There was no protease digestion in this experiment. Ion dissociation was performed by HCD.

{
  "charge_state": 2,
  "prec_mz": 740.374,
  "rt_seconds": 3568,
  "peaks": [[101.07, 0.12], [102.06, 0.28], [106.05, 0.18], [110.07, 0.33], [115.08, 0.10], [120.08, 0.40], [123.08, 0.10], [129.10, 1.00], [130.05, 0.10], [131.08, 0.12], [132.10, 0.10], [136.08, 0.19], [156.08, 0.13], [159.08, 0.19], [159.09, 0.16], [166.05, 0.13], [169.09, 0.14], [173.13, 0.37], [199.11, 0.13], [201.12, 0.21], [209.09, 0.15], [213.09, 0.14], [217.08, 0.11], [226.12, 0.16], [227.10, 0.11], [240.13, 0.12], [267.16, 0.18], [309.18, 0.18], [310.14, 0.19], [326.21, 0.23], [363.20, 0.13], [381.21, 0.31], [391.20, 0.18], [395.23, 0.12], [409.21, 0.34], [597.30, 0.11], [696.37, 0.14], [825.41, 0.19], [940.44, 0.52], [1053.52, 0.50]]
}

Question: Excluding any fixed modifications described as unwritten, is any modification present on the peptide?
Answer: None to report.

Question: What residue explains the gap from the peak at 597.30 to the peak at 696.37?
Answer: The gap equals 99.07 and corresponds to valine (V), which has a residue mass of 99.07.

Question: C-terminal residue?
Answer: Tyrosine [Y].

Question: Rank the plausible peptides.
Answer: EPTVIDEVRTGTY, probability 99%

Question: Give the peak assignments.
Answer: 102.06 is a_1, 136.08 is imm Y, 199.11 is a_2, 209.09 is b_2-H2O, 227.10 is b_2, 310.14 is b_3-H2O, 409.21 is b_4-H2O, 597.30 is y_5, 696.37 is y_6, 825.41 is y_7, 940.44 is y_8, 1053.52 is y_9

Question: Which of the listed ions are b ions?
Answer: b2.

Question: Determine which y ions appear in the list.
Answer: y5, y6, y7, y8 and y9.